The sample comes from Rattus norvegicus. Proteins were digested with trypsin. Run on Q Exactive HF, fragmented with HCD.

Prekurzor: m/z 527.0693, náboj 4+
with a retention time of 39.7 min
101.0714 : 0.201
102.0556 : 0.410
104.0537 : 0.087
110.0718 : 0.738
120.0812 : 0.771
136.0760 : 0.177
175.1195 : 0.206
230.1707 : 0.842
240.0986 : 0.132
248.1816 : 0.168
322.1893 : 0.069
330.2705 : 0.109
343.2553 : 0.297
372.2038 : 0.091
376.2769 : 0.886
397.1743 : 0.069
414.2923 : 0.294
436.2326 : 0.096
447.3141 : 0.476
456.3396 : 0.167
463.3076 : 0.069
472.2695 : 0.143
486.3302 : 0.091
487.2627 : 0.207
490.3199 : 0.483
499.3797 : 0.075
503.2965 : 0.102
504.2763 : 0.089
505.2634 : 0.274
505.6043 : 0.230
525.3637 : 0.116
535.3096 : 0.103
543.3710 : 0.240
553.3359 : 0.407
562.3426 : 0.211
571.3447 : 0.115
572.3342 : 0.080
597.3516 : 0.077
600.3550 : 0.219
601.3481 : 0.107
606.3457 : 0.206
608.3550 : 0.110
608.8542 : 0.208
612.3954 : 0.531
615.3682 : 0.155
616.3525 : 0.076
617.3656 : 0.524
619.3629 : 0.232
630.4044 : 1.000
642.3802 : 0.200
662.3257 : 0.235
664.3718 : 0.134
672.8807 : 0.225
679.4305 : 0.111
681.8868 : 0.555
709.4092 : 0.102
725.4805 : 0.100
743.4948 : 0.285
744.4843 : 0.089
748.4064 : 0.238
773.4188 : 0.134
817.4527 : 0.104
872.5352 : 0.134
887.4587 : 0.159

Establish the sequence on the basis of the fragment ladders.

Precursor: m/z 527.0693; charge: 4+; neutral mass: 2104.248 Da.

y series, C-terminal residue first, counted from water plus a proton (19.018):
y1 376.2769: +357.2591 = K(+229.16)
y2 490.3199: +114.0430 = N
y3 619.3629: +129.0430 = E
y4 748.4064: +129.0435 = E
From the end of the y ladder to the whole peptide (MH+): 1356.85 = a gap that this step does not resolve

The b series goes from the N-terminus, and its starting value is a proton (1.007):
b1 343.2553: +342.2480 = L/I with the terminal +229.16
b2 456.3396: +113.0843 = L/I
b3 543.3710: +87.0314 = S
b4 630.4044: +87.0334 = S
b5 743.4948: +113.0904 = L/I
b6 872.5352: +129.0404 = E

From b 872.5352, y 748.4064 and the neutral mass: 485.32 = a mass that would fit K(+229.16) + Q

That gives [TMT6plex]-LLSSLE[485.32 Da]EENK[TMT6plex]; these steps do not settle the rest. L stands for leucine or isoleucine, which have the same mass.

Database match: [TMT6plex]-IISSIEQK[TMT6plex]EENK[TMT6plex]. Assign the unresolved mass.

The gap of 485.32 is QK[TMT6plex], calculated 485.316.
Peptide mass: 2104.235 Da (calculated).

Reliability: 99%
Ions assigned:
ion	m/z
immonium Q	101.0714
immonium E	102.0556
tag ion	230.1707
b1	343.2553
y1	376.2769
b2	456.3396
y2	490.3199
b3-H2O	525.3637
b3	543.3710
y5^2+	553.3359
y3-H2O	601.3481
y6-H2O^2+	608.3550
y6-NH3^2+	608.8542
b4-H2O	612.3954
int(EQK[TMT6plex])	615.3682
int(K[TMT6plex]EE)	616.3525
y6^2+	617.3656
y3	619.3629
b4	630.4044
y7-H2O^2+	672.8807
b8^2+	679.4305
y7^2+	681.8868
b5-H2O	725.4805
b5	743.4948
y4	748.4064
b6	872.5352